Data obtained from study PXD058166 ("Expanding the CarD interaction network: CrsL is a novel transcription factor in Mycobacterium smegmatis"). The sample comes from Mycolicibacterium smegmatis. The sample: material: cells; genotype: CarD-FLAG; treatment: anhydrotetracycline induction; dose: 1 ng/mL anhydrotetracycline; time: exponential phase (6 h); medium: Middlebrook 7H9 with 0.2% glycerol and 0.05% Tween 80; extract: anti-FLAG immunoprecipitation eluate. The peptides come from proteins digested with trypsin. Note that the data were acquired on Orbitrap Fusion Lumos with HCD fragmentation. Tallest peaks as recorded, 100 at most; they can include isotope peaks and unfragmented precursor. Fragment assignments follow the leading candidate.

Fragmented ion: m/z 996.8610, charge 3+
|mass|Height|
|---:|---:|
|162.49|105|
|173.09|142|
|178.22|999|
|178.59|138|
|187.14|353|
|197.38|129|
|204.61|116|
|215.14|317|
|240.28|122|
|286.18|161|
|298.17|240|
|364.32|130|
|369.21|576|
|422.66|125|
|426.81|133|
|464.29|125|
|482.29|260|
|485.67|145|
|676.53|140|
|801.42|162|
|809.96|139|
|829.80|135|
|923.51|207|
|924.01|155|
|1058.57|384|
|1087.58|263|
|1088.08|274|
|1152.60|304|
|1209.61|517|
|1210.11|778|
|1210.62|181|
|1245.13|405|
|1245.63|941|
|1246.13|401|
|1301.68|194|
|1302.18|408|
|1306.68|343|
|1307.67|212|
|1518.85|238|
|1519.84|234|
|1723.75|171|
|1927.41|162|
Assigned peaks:
mz,ion
1058.57,y10
1306.68,y12
1518.85,y14
923.51,y17(2+)
1087.58,y20(2+)
1209.61,y22(2+)
1245.13,y23(2+)
1301.68,y24(2+)
215.14,b2
298.17,b3-18
369.21,b4-18
482.29,b5-18
187.14,a2
173.09,int. TA
286.18,int. LTA
924.01,y17(2+)+i
1088.08,y20(2+)+i
1210.11,y22(2+)+i
1210.62,y22(2+)+2i
1245.63,y23(2+)+i
1246.13,y23(2+)+2i
1302.18,y24(2+)+i
1307.67,y12+i
1519.84,y14+i
What it could be: {"TLTALADENDVDIVLVTFGPKPYAAAQR": "probable"}
Precursor error: +0.3 ppm; Share of listed intensity explained: 70%; Backbone bonds with an ion: 9 of 27; From protein: Uncharacterized protein (MSMEI_1229, I7F7Z3); Organism: Mycolicibacterium smegmatis; Observed mass: 2987.561 Da